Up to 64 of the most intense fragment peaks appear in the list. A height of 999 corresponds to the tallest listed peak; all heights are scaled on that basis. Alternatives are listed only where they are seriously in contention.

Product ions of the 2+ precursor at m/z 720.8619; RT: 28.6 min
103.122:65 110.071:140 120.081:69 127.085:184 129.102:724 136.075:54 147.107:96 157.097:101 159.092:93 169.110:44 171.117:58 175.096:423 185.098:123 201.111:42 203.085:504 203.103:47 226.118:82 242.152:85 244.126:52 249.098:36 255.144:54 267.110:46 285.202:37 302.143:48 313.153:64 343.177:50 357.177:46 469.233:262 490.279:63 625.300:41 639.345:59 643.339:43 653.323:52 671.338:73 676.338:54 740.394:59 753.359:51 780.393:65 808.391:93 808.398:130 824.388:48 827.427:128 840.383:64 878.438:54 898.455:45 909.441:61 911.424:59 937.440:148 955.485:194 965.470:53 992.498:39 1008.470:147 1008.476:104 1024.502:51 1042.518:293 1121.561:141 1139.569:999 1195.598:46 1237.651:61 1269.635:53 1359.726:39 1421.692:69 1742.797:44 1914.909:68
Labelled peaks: 639.345 (y6); 740.394 (y7 +T); 827.427 (y8 +S); 898.455 (y9 +A); 955.485 (y10 +G); 1042.518 (y11 +S); 1139.569 (y12 +P); 203.085 (b2 +AM); 1024.502 (y11-H2O); 1121.561 (y12-H2O); 676.338 (y14-H2O++); 313.153 (int. PSGA); 110.071 (immonium H)
Proposed peptides:
1) AMVPSGASTGIHEAL, probability 0.99
Formula: C61H101N17O21S
Monoisotopic mass: 1439.7079 Da
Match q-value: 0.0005
Cleavage: one end was not made by the enzyme
Residues whose order the peaks leave open: A1-M2, G10-L15

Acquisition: Protein digestion was performed with trypsin.